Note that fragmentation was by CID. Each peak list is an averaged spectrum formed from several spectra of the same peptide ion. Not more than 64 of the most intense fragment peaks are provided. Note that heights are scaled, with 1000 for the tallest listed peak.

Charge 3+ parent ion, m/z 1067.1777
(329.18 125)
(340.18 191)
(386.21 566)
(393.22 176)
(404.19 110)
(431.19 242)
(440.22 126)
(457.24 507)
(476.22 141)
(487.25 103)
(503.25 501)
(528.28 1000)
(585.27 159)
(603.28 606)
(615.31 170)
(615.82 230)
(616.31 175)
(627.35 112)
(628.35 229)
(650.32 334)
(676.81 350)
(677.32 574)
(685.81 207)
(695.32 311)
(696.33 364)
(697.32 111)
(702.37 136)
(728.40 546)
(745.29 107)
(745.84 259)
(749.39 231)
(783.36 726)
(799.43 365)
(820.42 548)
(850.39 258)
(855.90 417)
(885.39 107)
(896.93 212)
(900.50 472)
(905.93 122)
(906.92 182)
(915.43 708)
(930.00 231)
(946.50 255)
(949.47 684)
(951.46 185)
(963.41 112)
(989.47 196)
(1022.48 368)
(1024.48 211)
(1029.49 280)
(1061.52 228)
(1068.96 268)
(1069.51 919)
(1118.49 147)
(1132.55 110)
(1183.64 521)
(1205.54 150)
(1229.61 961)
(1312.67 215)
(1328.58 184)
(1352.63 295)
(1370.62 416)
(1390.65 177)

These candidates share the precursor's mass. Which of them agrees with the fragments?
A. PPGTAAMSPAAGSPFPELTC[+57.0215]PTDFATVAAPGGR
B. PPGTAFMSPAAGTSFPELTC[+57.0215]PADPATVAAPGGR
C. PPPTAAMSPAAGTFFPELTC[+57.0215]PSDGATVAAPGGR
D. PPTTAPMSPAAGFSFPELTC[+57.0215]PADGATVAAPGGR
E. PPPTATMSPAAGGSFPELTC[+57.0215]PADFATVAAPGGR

E fits best. b and y ions matched in the spectrum: 8 for A, 6 for B, 8 for C, 11 for D and 20 for E.

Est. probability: 0.99
Identified fragments:
340.18	int. PEL
386.21	y4
393.22	b4
431.19	int. PADF
440.22	y5-NH3
457.24	y5
487.25	int. FPEL
528.28	y6
603.28	int. PADFAT
615.31	y13 2+
615.82	y13 2+ 13C
627.35	y7
695.32	y14 2+
696.33	b7
728.40	y8
745.84	y15 2+
783.36	b8
799.43	y9
906.92	y18-NH3 2+
915.43	y18 2+
946.50	y10
951.46	b10
1022.48	b11
1061.52	y11
1118.49	b13-H2O
1132.55	y12
1205.54	b14-H2O
1229.61	y13
1352.63	b15-H2O
1370.62	b15